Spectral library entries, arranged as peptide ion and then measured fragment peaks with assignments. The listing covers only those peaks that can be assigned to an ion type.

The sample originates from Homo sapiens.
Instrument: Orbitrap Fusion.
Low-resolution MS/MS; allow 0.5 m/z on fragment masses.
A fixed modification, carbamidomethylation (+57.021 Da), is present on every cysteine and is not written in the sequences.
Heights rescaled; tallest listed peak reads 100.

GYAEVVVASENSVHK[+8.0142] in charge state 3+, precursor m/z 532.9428
136.05 100 imm. Y
155.08 13 y1
193.07 72 a2
221.06 28 b2
274.08 10 b3-H2O or y2-H2O
292.16 21 y2
592.31 9 y5
808.31 25 y7
809.40 10 y7 13C
879.42 34 y8
880.42 10 y8 13C
978.43 21 y9
979.41 10 y9 13C
P(correct): 99%